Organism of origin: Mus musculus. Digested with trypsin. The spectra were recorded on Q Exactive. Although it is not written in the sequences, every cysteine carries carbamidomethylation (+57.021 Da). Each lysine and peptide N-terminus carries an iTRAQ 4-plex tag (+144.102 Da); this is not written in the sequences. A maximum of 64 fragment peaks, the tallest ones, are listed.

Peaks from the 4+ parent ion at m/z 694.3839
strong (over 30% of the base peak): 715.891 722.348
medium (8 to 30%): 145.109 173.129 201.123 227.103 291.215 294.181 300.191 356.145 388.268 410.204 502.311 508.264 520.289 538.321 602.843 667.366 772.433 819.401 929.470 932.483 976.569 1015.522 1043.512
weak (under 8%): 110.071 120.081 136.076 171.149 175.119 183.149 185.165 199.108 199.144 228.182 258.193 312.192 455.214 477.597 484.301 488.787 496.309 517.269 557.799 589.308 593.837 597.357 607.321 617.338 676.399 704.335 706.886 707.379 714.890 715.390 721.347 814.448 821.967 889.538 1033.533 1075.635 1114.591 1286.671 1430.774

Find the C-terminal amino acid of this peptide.
Residue: lysine (K).

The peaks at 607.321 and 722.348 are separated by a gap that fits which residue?
The interval measures 115.027 and matches aspartate (D), residue mass 115.027.

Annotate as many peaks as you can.
291.215 y1, 388.268 y2, 502.311 y3, 617.338 y4, 889.538 y5, 976.569 y6, 488.787 y6++, 1075.635 y7, 538.321 y7++, 602.843 y8++, 667.366 y9++, 1430.774 y10, 715.891 y10++, 477.597 y10+++, 772.433 y11++, 821.967 y12++, 258.193 b1, 520.289 b3, 607.321 b4, 722.348 b5, 819.401 b6, 932.483 b7, 1033.533 b8, 484.301 y3-H2O, 593.837 y8-H2O++, 706.886 y10-H2O++, 707.379 y10-NH3++, 589.308 b4-H2O, 704.335 b5-H2O, 1015.522 b8-H2O, 1114.591 b9-H2O, 171.149 int VV-CO, 173.129 int TV-CO, 199.108 int PE-CO, 199.144 int VV, 201.123 int TV, 227.103 int PE, 294.181 int PIT-H2O, 300.191 int TVV, 312.192 int PIT, 356.145 int PEE, 455.214 int PEEV, 814.448 int PEEVSK, 120.081 immonium F, 145.109 intact tag

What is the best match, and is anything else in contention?
LFDSDPITVVLPEEVSKDNPK (99%)

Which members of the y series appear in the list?
y1, y2, y3, y4, y5, y6, y7, y8, y9, y10, y11 and y12.